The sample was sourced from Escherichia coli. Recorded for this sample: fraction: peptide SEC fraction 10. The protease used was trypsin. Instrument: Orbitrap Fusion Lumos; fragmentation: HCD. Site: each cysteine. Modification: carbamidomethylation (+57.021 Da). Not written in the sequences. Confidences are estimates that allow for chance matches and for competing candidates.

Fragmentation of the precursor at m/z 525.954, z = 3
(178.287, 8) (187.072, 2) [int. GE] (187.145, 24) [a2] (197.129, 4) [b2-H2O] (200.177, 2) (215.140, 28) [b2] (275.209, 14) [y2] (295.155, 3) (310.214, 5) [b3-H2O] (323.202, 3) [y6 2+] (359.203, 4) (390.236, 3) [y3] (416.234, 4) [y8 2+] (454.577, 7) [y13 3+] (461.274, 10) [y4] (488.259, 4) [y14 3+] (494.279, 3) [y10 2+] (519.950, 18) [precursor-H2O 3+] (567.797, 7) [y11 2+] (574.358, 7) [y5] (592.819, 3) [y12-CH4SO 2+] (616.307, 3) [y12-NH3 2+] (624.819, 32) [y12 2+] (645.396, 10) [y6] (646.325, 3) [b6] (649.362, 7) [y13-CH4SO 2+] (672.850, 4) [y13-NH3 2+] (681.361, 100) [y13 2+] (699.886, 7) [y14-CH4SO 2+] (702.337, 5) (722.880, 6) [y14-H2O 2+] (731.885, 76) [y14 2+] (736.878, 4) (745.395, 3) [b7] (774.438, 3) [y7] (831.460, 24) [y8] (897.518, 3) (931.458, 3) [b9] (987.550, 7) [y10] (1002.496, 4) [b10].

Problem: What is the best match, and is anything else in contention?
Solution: ITLNM[+15.9949]GVGEAIADKK [0.99]